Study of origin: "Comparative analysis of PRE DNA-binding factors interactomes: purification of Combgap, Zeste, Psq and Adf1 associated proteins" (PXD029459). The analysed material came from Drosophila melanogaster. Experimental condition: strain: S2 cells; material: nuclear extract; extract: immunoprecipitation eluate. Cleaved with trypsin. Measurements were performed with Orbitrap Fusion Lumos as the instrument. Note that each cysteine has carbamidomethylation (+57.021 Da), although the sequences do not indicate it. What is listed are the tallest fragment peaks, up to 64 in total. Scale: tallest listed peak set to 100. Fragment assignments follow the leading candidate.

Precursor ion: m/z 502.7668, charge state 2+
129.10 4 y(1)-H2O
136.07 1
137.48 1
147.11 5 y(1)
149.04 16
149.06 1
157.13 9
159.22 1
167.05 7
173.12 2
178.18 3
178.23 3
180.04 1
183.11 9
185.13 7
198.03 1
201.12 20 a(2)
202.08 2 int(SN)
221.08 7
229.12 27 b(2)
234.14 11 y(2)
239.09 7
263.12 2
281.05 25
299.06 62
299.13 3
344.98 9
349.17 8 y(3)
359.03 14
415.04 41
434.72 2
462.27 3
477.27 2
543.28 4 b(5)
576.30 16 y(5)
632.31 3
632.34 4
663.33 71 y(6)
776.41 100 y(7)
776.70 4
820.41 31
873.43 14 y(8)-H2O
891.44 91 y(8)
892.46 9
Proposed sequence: LDLSNLDSK
Chance of being right: 99%
Elemental formula: C42H73N11O17
Precursor mass error: +0.5 ppm
Share of listed intensity explained: 56%
Cleavages seen: 8 of 8
Source protein: LDLR chaperone boca (boca, Q8T9B6)
Protein positions: 71-79
Precursor neutral mass: 1003.519 Da
Residues whose order the peaks leave open: none